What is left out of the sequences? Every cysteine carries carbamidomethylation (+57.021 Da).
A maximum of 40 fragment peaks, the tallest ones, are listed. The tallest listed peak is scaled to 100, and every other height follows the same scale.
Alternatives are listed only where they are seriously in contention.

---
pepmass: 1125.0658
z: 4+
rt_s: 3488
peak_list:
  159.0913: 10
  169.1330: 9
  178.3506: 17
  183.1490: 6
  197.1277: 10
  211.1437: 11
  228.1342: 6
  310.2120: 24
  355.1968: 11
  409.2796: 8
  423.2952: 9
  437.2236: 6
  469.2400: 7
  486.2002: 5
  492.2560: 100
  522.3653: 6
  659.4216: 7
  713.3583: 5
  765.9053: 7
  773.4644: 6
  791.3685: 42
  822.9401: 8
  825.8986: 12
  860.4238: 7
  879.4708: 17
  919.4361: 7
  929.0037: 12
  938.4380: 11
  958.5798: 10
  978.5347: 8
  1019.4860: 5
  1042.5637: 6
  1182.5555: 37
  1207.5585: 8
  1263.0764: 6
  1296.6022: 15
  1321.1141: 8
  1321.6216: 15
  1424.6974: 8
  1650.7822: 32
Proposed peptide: IPVLVHNGKPVCESLNVVQYVDEAWPEKNPFFPSDPYGR (0.99)
PTMs: only the fixed ones | Calculated mass: 4496.2263 Da | Intensity explained: 92% | Bonds covered: 19 of 38 | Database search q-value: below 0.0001 | Protein: Glutathione S-transferase U20 (GSTU20, Q8L7C9) | Neutral mass: 4496.234 Da | Residues the ladder does not order: I1-P2, G8-K9, P10-S14, L15-N16, Y20-W25, P26-E27, P30-F31, P33-D35, P36-R39
Explained peaks:
m/z 159.09: imm(W)
m/z 169.13: int. PV-CO
m/z 183.15: a2
m/z 197.13: int. PV
m/z 211.14: b2
m/z 228.13: int. LN
m/z 310.21: b3
m/z 355.20: int. PEK
m/z 409.28: int. PVLV
m/z 423.30: b4
m/z 437.22: int. HNGK
m/z 469.24: int. PEKN
m/z 486.20: int. PVCE
m/z 492.26: y4
m/z 522.37: b5
m/z 659.42: b6
m/z 713.36: int. PEKNPF
m/z 765.91: b14^2
m/z 773.46: b7
m/z 791.37: y7
m/z 825.90: y14^2
m/z 879.47: b16^2
m/z 929.00: b17^2
m/z 938.44: y8
m/z 958.58: b9
m/z 978.53: b18^2
m/z 1042.56: b19^2
m/z 1182.56: y10
m/z 1207.56: y20^2
m/z 1263.08: y21-NH3^2
m/z 1296.60: y11
m/z 1321.11: y22^2
m/z 1321.62: y22^2 13C
m/z 1424.70: y12
m/z 1650.78: y14

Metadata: Sample from Arabidopsis thaliana. The sample: material: whole seedlings; time: 11 days old. Protease for the digest: trypsin. Fragment spectra were generated by HCD and measured on Orbitrap Fusion Lumos.